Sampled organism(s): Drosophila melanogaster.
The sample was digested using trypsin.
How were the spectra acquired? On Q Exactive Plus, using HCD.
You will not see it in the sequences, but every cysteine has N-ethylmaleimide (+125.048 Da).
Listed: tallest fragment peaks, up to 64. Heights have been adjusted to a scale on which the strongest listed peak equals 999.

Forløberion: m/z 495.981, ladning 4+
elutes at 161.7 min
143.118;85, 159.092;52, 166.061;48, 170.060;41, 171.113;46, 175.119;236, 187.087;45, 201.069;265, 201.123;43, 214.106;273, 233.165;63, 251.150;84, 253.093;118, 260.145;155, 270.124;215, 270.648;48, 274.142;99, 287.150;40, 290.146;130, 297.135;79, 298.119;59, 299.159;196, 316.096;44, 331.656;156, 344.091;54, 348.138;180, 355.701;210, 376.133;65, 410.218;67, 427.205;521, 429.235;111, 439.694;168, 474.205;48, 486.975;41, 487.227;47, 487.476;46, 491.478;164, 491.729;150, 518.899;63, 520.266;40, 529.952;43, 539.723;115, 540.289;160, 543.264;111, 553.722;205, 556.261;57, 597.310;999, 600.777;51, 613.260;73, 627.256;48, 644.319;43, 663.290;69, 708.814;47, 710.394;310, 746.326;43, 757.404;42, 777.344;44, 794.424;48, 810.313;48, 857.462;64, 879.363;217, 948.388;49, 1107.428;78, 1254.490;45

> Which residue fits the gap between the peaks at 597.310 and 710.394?
The difference is 113.084, which corresponds to leucine or isoleucine (L/I), residue mass 113.084.

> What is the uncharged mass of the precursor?
A neutral mass of 1979.895 Da follows from (m/z − 1.00728) × 4.

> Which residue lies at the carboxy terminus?
Arginine (R)

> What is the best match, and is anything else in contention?
1. QWLHDTDCFLGIHDR, 0.99

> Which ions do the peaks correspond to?
143.118 int LG-CO, 159.092 Imm-W, 171.113 int LG, 175.119 y1, 214.106 y3++, 251.150 int LH, 253.093 int HD, 270.648 y4++, 274.142 b4-H2O++, 287.150 a2, 290.146 y2, 297.135 b2-H2O, 298.119 b2-NH3, 299.159 y5++, 316.096 int DC-CO, 331.656 b5-H2O++, 344.091 int DC, 348.138 int CF-CO, 355.701 y6++, 376.133 int CF, 410.218 b3-H2O, 427.205 y3, 429.235 y7++, 439.694 b7-H2O++, 491.478 parent-H2O++++, 491.729 parent-NH3++++, 540.289 y4, 543.264 y8++, 553.722 b8-H2O++, 556.261 y13+++, 597.310 y5, 600.777 y9++, 627.256 b9-H2O++, 663.290 b5-NH3, 708.814 y11++, 710.394 y6, 777.344 y12++, 857.462 y7, 879.363 b7-NH3, 1107.428 b8-NH3, 1254.490 b9-NH3